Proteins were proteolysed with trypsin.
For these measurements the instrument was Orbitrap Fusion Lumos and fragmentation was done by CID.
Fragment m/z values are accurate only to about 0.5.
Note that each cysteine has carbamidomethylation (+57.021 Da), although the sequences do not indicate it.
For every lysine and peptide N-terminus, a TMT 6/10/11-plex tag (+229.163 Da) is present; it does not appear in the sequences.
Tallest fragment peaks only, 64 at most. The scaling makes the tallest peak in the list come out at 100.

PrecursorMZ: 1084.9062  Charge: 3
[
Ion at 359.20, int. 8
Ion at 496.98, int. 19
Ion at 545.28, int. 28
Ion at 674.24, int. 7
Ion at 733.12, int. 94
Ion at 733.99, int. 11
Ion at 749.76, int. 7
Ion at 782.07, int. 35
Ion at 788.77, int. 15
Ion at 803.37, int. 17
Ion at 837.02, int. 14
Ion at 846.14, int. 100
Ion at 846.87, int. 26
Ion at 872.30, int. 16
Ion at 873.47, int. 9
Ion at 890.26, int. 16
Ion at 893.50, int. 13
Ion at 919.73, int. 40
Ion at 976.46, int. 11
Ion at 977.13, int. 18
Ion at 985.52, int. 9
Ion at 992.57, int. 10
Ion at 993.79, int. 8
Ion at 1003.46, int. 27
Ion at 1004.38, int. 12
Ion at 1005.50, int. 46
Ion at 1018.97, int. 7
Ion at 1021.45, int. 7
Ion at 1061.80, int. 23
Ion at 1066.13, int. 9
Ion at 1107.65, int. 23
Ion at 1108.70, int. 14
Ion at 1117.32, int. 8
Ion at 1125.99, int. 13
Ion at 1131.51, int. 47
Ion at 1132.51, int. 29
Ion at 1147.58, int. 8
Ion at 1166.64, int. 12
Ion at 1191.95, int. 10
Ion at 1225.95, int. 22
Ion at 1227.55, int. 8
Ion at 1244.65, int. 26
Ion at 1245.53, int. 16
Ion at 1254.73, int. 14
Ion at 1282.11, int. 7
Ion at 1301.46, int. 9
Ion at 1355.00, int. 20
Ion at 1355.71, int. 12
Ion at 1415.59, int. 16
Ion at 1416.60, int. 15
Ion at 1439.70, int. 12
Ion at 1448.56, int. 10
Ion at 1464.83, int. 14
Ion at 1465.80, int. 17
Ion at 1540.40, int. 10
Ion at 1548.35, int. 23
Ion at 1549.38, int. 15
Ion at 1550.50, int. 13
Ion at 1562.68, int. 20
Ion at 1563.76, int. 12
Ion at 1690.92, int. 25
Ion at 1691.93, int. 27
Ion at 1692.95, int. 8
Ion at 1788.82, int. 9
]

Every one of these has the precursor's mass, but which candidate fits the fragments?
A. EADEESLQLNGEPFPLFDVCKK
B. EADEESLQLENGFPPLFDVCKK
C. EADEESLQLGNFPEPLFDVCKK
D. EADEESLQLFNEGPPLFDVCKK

EADEESLQLGNFPEPLFDVCKK, option C. Totals of matched b and y ions: 24 for A, 23 for B, 29 for C and 23 for D.

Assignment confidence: firm
Ion assignments:
- 359.20: b1
- 496.98: y4 2+
- 545.28: b3
- 674.24: b4
- 733.12: y8 2+
- 782.07: b12 2+
- 788.77: y16 3+
- 803.37: b5
- 846.14: y10 2+
- 872.30: b6-H2O
- 873.47: b6-H2O 13C
- 890.26: b6
- 893.50: y3
- 919.73: y11 2+
- 976.46: y12 2+
- 985.52: b7-H2O
- 992.57: y4
- 1003.46: b7
- 1004.38: b7 13C
- 1005.50: y13 2+
- 1061.80: y14 2+
- 1107.65: y5
- 1108.70: y5 13C
- 1125.99: y15 2+
- 1131.51: b8
- 1132.51: b8 13C
- 1225.95: y17 2+
- 1227.55: b9-NH3
- 1244.65: b9
- 1245.53: b9 13C
- 1254.73: y6
- 1355.00: y19 2+
- 1415.59: b11
- 1416.60: b11 13C
- 1464.83: y8
- 1562.68: b12
- 1563.76: b12 13C
- 1690.92: y10
- 1691.93: y10 13C
- 1788.82: b14